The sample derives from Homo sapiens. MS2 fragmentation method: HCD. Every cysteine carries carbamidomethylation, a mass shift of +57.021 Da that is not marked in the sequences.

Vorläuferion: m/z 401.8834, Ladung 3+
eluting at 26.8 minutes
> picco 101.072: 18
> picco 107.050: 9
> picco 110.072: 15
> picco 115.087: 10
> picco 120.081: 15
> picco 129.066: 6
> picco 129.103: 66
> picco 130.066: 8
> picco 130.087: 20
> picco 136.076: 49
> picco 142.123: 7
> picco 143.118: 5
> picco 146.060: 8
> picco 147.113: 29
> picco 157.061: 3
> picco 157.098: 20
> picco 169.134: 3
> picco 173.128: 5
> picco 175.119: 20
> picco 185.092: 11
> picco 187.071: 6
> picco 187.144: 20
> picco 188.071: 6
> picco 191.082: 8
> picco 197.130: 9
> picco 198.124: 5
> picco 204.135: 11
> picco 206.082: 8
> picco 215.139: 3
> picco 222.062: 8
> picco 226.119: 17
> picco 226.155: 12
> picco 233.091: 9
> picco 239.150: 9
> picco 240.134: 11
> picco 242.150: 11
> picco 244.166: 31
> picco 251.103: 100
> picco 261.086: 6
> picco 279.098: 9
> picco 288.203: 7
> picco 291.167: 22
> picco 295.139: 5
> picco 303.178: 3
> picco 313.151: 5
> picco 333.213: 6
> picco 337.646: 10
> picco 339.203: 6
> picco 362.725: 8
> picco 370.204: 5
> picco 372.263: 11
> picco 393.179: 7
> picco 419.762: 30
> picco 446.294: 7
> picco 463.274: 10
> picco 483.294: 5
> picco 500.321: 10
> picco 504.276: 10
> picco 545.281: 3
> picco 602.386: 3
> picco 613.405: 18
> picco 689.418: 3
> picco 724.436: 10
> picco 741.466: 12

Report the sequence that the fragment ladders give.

At charge 3+, a precursor m/z of 401.8834 gives a neutral mass of 1202.628 Da.

y series | from C-terminus | start H2O + H+ (19.018):
y1 147.113: +128.095 = K
y2 244.166: +97.053 = P
y3 372.263: +128.097 = K
y4 500.321: +128.058 = Q
y5 613.405: +113.084 = L/I
y6 741.466: +128.061 = Q
From the last y ion to the whole peptide (MH+): 462.17 = residues left unassigned

Sequence with mass gaps: [462.17]QLQKPK. Leu and Ile weigh the same, so both are written L.

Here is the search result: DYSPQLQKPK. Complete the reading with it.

DYSP accounts for the 462.17 gap (calc. 462.175).
Its calculated mass is 1202.630 Da, and the precursor gives 1202.628.

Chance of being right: 99%
Matched peaks: 101.072 = Q immonium | 129.103 = y1-H2O | 130.087 = y1-NH3 | 136.076 = Y immonium | 147.113 = y1 | 157.098 = internal SP-CO | 185.092 = internal SP | 198.124 = internal PQ-CO | 226.119 = internal PQ | 226.155 = y2-H2O | 242.150 = y4-NH3^2+ | 244.166 = y2 | 251.103 = a2 | 261.086 = b2-H2O | 279.098 = b2 | 295.139 = internal SPQ-H2O | 313.151 = internal SPQ | 339.203 = internal PQL | 362.725 = y6-NH3^2+ | 372.263 = y3 | 419.762 = y7^2+ | 463.274 = y8^2+ | 483.294 = y4-NH3 | 500.321 = y4 | 613.405 = y5 | 724.436 = y6-NH3 | 741.466 = y6